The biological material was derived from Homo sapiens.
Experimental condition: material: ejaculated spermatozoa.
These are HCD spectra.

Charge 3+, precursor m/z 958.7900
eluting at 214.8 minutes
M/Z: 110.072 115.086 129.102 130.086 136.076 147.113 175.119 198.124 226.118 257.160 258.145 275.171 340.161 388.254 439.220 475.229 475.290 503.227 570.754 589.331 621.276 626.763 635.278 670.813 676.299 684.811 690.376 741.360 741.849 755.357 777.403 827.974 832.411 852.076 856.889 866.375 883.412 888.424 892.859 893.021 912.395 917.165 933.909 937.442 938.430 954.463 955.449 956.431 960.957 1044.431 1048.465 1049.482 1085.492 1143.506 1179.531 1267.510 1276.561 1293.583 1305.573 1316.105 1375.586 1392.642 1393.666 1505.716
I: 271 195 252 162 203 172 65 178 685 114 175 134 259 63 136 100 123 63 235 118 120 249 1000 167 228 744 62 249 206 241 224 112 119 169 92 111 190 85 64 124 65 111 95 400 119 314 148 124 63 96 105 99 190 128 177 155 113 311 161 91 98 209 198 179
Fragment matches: 110.072 (immonium H), 129.102 (y1-H2O+), 130.086 (y1-NH3+), 136.076 (immonium Y), 147.113 (y1+), 198.124 (a2+), 226.118 (b2+), 257.160 (y2-H2O+), 258.145 (y2-NH3+), 275.171 (y2+), 340.161 (b3+), 388.254 (y3+), 475.229 (a4+), 475.290 (y4+), 503.227 (b4+), 570.754 (b10++), 589.331 (y5+), 626.763 (b11-NH3++), 635.278 (b11++), 676.299 (b12-NH3++), 684.811 (b12++), 690.376 (y6+), 741.360 (b13++), 777.403 (y7+), 883.412 (y23+++), 937.442 (y8+), 955.449 (y17-H2O++), 1048.465 (y9-NH3+), 1179.531 (y10+), 1276.561 (y11-NH3+), 1293.583 (y11+), 1316.105 (y23-NH3++), 1392.642 (y12+), 1505.716 (y13+)
Top candidate: PQNYQDSLGHEVIVNNQC(cam)STNSLQK at M+1 (good, 90%)
Intensity explained: 67%
Protein match: A-kinase anchor protein 4 (AKAP4, Q5JQC9)
Location: 748-772
Order not fixed by the main ion series: P1-Q2, Q5-H10, N16-Q17